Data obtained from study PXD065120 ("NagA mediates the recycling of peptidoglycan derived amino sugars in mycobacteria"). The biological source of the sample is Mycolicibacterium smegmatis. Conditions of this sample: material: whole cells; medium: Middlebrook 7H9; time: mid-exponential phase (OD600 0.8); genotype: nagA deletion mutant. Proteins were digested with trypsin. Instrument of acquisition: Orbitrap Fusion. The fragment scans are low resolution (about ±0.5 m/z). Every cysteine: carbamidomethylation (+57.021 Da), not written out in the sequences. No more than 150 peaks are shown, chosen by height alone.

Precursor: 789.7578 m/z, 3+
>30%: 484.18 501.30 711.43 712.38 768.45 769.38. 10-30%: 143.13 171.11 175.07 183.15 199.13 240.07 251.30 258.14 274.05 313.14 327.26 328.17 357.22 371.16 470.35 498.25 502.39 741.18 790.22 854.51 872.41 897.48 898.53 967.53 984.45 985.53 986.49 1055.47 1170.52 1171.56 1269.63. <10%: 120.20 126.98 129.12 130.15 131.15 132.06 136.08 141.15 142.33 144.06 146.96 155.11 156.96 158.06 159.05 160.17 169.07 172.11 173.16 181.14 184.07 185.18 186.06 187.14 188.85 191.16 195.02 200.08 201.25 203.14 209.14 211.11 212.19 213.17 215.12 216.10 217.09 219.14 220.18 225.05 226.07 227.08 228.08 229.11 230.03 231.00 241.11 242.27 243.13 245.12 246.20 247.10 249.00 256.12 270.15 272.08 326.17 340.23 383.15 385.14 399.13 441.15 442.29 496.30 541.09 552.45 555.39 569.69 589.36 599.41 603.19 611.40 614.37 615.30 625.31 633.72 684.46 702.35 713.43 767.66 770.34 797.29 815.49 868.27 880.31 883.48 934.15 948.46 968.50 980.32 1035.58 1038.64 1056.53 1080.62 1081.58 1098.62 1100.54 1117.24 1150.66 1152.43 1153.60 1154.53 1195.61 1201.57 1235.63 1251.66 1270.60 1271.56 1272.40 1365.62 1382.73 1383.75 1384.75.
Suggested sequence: GLSMVDGVLLLVDASEGPLPQTR (very strong)
PTMs: none
Molecular formula: C103H175N27O34S
Calculated mass: 2366.2515 Da
Error: +0.0 ppm
Intensity explained: 50%
Backbone bonds with an ion: 14 of 22
From protein: Large ribosomal subunit assembly factor BipA (typA, I7G6X1)
Protein positions: 96-118
Observed mass: 2366.252 Da
Order not shown by the fragments: G1-L2, M4-D6, G7-L9, D13-A14, P20-T22
Peak identities: 143.13 (a2), 158.06 (y1-NH3), 171.11 (b2), 175.07 (y1), 240.07 (b3-H2O), 251.30 (y4 2+), 258.14 (b3), 371.16 (b4-H2O), 484.18 (y4-NH3 or b10-H2O 2+), 501.30 (y4), 502.39 (y4 13C), 599.41 (b12 2+), 603.19 (b6), 614.37 (y5), 711.43 (y6), 712.38 (y6 13C), 768.45 (y7), 769.38 (y7 13C), 854.51 (y16 2+ or b9-H2O), 872.41 (b9), 897.48 (y8), 898.53 (y8 13C), 967.53 (b10-H2O or y9-NH3), 984.45 (y9), 1055.47 (y10 or y20 2+), 1080.62 (b11-H2O), 1098.62 (b11), 1170.52 (y11), 1269.63 (y12), 1270.60 (y12 13C), 1382.73 (y13), 1383.75 (b14)